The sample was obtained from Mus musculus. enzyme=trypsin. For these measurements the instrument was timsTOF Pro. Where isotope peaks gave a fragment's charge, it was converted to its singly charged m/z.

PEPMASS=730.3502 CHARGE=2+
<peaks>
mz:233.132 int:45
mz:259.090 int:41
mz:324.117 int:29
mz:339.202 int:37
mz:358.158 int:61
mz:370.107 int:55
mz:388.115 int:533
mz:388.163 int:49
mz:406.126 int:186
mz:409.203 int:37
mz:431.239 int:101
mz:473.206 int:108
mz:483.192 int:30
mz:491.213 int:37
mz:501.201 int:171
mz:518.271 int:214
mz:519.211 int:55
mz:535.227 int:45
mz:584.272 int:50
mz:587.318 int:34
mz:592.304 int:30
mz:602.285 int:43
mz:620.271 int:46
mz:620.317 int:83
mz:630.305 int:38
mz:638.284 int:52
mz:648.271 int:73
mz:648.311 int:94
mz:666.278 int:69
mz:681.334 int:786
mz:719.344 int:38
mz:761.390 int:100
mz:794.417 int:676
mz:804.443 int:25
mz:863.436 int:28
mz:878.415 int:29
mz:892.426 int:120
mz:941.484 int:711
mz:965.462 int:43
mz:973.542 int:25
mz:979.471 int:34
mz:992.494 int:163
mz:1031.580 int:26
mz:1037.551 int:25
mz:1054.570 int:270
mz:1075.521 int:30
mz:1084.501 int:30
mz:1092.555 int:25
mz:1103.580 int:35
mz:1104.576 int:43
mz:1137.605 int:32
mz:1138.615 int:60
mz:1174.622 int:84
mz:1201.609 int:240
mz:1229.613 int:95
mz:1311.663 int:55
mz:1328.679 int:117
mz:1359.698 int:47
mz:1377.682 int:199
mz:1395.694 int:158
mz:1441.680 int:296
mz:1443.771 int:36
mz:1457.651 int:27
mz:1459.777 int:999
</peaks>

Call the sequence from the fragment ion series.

The uncharged mass of the precursor at m/z 730.3502 (2+) is 1458.686 Da.

From the C-terminus, the y series, with water plus one proton (19.018) as its origin:
y? 431.239: +412.221 = a stretch that the mass alone does not identify
y? 518.271: +87.032 = S
y? 681.334: +163.063 = Y
y? 794.417: +113.083 = L/I
y? 941.484: +147.067 = F
y? 1054.570: +113.086 = L/I
y? 1201.609: +147.039 = M(+15.99)
Going from the last y ion to the whole peptide (MH+): 258.08 = tentatively E + E

b-ion series, N-terminus onward, starting at 1.007 (a proton):
b2 259.090: +258.083 = tentatively E + E
b3 406.126: +147.036 = M(+15.99)
b4 519.211: +113.085 = L/I
b5 666.278: +147.067 = F

Combined: [258.083]M[Oxidation]LFLYS[412.221]. These steps give only the mass of each gap. L = Leu or Ile.

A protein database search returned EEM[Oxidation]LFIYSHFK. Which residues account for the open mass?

The gap of 258.083 is EE, calculated 258.085.
The gap of 412.221 is HFK, calculated 412.222.
Whole peptide: calculated 1458.685 Da, measured 1458.686.

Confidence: 99%
Fragment ions: y3 (431.239), y4 (518.271), y5 (681.334), y6 (794.417), y7 (941.484), y8 (1054.570), y9 (1201.609), b2 (259.090), b3 (406.126), b4 (519.211), b5 (666.278), y8-NH3 (1037.551), y9-CH4SO (1137.605), y9-H2O^2 (592.304), b3-H2O (388.115), b4-H2O (501.201), b5-H2O (648.271), b8-CH4SO (965.462), a4 (491.213), a5 (638.284), int YSH (388.163), int YSHF (535.227)